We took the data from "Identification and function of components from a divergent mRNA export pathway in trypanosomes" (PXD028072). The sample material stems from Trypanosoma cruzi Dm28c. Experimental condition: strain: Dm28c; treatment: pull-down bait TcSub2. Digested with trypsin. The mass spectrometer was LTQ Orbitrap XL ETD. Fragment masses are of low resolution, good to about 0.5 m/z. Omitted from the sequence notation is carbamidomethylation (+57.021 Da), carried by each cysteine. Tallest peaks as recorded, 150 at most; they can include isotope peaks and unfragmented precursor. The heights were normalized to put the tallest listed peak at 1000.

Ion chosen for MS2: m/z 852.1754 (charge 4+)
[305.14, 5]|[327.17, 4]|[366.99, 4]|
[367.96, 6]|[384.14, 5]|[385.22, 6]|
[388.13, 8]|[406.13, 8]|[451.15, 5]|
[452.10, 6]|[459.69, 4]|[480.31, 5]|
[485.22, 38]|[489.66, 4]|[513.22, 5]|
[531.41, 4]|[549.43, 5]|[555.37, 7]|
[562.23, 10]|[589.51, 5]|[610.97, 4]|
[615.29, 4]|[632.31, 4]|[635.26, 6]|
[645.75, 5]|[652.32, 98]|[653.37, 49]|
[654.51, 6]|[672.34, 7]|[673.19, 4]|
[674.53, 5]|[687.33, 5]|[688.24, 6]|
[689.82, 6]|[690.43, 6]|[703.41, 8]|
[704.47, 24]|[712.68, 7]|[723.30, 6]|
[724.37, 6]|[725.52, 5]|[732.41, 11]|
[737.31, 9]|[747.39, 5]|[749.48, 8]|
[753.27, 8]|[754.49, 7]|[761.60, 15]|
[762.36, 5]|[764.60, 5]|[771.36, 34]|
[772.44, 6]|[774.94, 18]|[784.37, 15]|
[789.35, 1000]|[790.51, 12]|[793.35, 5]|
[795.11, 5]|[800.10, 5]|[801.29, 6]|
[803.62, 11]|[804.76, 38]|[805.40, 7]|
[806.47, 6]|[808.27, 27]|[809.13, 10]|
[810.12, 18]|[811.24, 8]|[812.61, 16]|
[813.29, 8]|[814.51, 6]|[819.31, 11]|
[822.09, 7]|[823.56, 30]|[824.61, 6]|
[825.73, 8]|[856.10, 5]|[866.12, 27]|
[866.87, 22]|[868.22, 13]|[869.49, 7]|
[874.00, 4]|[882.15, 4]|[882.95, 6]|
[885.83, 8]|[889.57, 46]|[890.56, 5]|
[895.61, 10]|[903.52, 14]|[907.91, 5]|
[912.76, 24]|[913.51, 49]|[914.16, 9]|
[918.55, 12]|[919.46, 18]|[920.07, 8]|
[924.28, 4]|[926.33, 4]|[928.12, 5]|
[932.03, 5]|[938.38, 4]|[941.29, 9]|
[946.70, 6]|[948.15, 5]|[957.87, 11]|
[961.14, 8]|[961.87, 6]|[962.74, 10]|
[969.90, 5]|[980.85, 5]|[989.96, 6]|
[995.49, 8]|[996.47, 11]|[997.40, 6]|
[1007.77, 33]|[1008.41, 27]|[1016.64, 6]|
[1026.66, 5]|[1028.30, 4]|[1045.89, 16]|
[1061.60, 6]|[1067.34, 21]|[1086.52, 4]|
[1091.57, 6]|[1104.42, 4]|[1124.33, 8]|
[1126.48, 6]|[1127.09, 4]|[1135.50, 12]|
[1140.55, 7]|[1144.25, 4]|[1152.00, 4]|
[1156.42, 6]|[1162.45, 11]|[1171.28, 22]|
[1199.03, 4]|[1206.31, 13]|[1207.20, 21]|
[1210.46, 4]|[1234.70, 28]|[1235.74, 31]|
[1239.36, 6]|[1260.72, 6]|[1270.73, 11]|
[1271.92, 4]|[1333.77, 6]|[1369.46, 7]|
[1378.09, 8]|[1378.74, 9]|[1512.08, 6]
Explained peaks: 652.32 = y6 | 704.47 = b17(3+) | 1234.70 = b22(2+) | 823.56 = b22(3+) | 653.37 = y6 isotope
Likeliest peptide: [Acetyl]-M[Oxidation]ESVTVQQPEREQQERPASAAGAGSAPAVIPR (confidence 90%)
Mods: acetylation on the N-terminus and oxidation on M1
Molecular formula: C141H233N45O51S
Mass error: -0.5 ppm
Share of listed intensity explained: 9%
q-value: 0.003
Measured neutral mass: 3404.672 Da
Stretches of unproven order: M1-P17, A18-G22, A23-A26, P27-R32